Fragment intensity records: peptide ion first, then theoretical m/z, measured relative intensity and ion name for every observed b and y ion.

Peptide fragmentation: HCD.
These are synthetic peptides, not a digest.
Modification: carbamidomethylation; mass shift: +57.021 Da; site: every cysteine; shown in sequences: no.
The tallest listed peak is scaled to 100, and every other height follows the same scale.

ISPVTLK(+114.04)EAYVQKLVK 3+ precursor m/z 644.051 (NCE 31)
147.11 21 y1
201.12 43 b2
246.18 6 y2
298.18 14 b3
359.27 4 y3
439.28 6 y7(2+)
474.80 7 y8(2+)
487.36 6 y4
498.29 4 b5
539.32 3 y9(2+)
608.83 12 b10(2+)
615.42 12 y5
660.39 21 y10(2+)
714.49 18 y6
716.93 14 y11(2+)
767.45 75 y12(2+)
816.99 24 y13(2+)
865.51 100 y14(2+)
877.55 17 y7
909.03 32 y15(2+)
948.59 12 y8
1077.63 16 y9

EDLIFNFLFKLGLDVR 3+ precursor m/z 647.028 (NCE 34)
175.12 9 y1
245.08 39 b2
274.19 100 y2
358.16 19 b3
389.21 4 y3
400.75 3 y7(2+)
471.24 1 b4
474.29 5 y8(2+)
502.30 3 y4
530.83 5 y9(2+)
559.32 34 y5
604.36 10 y10(2+)
618.31 2 b5
661.39 18 y11(2+)
672.40 34 y6
734.92 49 y12(2+)
791.46 13 y13(2+)
800.50 25 y7
848.00 3 y14(2+)
947.57 35 y8
1060.65 15 y9
1207.72 6 y10
1321.76 4 y11
1468.83 1 y12

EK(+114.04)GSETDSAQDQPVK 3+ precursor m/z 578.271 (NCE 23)
147.11 30 y1
246.18 3 y2
343.23 39 y3
357.69 18 y6(2+)
372.19 4 b2
373.67 3 b6(2+)
393.21 14 y7(2+)
431.18 11 b7(2+)
436.73 17 y8(2+)
471.29 10 y4
474.70 21 b8(2+)
494.24 6 y9(2+)
510.22 10 b9(2+)
516.24 2 b4
544.76 4 y10(2+)
574.25 8 b10(2+)
586.32 51 y5
631.76 10 b11(2+)
645.28 12 b5
681.31 1 y13(2+)
695.79 16 b12(2+)
714.38 100 y6
744.32 5 b13(2+)
746.33 11 b6
785.42 27 y7
793.85 16 b14(2+)
861.36 24 b7
872.45 26 y8
948.39 12 b8
987.47 9 y9
1019.43 12 b9
1262.51 1 b11
1390.57 2 b12

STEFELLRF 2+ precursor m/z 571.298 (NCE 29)
166.09 4 y1
189.09 38 b2
318.13 17 b3
322.19 29 y2
412.74 4 y6(2+)
435.27 35 y3
465.20 3 b4
527.78 1 y8(2+)
548.36 46 y4
594.24 4 b5
677.40 66 y5
707.32 2 b6
824.47 100 y6
953.51 77 y7
976.51 3 b8
1054.56 1 y8

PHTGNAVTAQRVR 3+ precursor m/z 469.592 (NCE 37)
175.12 22 y1
235.12 65 b2
274.19 4 y2
315.20 2 y5(2+)
365.72 5 y6(2+)
415.25 4 y7(2+)
430.29 2 y3
450.77 5 y8(2+)
507.79 8 y9(2+)
536.30 43 y10(2+)
558.35 1 y4
586.83 100 y11(2+)
616.83 2 b12(2+)
629.38 4 y5
655.36 14 y12(2+)
730.43 11 y6
829.50 4 y7
900.54 2 y8
1071.60 2 y10

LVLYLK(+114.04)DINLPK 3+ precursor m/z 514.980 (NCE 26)
147.11 1 y1
213.16 34 b2
244.17 21 y2
326.24 6 b3
357.25 4 y3
471.27 14 y7(2+)
489.31 3 b4
527.82 27 y8(2+)
584.38 5 y5
602.39 2 b5
609.35 33 y9(2+)
665.89 100 y10(2+)
699.40 19 y6
715.42 14 y11(2+)
941.54 11 y7
959.56 1 b7
1054.63 9 y8
1186.68 1 b9
1217.69 2 y9

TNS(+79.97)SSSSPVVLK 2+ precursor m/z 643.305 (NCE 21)
147.11 42 y1
216.10 100 b2
260.20 77 y2
359.27 34 y3
383.10 29 b3
470.13 8 b4
555.39 59 y5
557.16 19 b5
592.78 28 y11(2+)
642.42 47 y6
729.45 76 y7
731.22 7 b7
816.48 71 y8
903.51 48 y9
927.35 11 b9
1026.41 25 b10
1070.51 94 y10
1139.50 17 b11